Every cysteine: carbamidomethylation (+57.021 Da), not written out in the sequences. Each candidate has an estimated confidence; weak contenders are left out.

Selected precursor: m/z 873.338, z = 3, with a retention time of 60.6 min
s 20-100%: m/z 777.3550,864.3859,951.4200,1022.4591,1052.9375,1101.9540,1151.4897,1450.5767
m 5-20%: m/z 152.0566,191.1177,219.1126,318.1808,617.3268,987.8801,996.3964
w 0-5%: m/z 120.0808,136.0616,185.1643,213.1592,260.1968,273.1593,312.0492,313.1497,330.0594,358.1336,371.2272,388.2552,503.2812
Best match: FAVLNDS[Phospho]DKS[Phospho]DDEASSCNDQLK
Assignment confidence: almost certain
Competing matches: none close
Chemical formula: C99H158N28O49P2S; Explained intensity: 77%; Protein match: Interferon-induced helicase C domain-containing protein 1 (Ifih1, Q8R5F7); Residues: 639-660; Protein's organism: Mus musculus; Neutral mass: 2616.992 Da; Residues whose order the peaks leave open: F1-A2, L4-D12, L21-K22
Interpreted peaks:
m/z 120.0808: F immonium
m/z 185.1643: int VL-CO
m/z 191.1177: a2
m/z 213.1592: int VL
m/z 219.1126: b2
m/z 260.1968: y2
m/z 318.1808: b3
m/z 358.1336: int NDQ
m/z 371.2272: y3-NH3
m/z 388.2552: y3
m/z 503.2812: y4
m/z 617.3268: y5
m/z 777.3550: y6
m/z 864.3859: y7
m/z 951.4200: y8
m/z 1022.4591: y9
m/z 1151.4897: y10
m/z 1450.5767: y13-H3PO4

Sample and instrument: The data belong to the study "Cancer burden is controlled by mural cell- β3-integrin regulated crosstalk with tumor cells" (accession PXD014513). The biological source of the sample is Mus musculus. Recorded for this sample: extract: TiO2 phosphopeptide enrichment. Digestion protease: trypsin. Instrument = Q Exactive Plus.